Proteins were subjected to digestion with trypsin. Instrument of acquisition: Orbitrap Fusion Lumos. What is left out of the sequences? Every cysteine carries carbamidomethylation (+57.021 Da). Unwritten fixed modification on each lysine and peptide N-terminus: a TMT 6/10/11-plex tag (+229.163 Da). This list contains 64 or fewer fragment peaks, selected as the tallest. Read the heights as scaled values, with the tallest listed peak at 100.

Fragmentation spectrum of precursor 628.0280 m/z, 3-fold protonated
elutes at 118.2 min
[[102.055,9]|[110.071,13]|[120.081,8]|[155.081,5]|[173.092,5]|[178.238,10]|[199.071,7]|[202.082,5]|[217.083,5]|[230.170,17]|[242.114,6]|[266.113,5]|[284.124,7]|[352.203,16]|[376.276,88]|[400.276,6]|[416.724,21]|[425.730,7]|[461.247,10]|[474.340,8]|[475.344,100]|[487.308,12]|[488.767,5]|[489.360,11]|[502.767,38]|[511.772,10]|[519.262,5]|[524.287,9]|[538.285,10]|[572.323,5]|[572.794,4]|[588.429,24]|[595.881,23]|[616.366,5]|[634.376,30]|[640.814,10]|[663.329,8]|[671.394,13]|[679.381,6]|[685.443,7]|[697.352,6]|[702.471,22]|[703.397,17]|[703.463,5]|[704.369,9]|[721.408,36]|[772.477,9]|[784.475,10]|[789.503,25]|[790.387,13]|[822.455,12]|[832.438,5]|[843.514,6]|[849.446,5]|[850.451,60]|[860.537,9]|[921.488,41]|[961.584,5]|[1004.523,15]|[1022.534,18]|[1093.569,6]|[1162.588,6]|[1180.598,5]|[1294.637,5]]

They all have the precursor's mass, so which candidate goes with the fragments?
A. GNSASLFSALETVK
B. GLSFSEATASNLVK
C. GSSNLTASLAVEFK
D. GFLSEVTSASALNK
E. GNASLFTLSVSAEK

Answer: B
Matched b and y ions stand at 2 for A, 17 for B, 2 for C, 2 for D and 1 for E.

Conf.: 99%
Peak assignments: 102.055 imm. E, 120.081 imm. F, 155.081 internal AT-H2O, 173.092 internal AT, 199.071 internal SE-H2O, 202.082 internal SN, 217.083 internal SE, 230.170 intact tag, 376.276 y1, 400.276 b2, 475.344 y2, 487.308 b3, 588.429 y3, 616.366 b4-H2O, 634.376 b4, 685.443 y4-NH3, 702.471 y4, 703.397 b5-H2O, 721.408 b5, 772.477 y5-NH3, 789.503 y5, 822.455 a6, 832.438 b6-H2O, 843.514 y6-NH3, 850.451 b6, 860.537 y6, 921.488 b7, 961.584 y7, 1004.523 b8-H2O, 1022.534 b8, 1093.569 b9, 1162.588 b10-H2O, 1180.598 b10, 1294.637 b11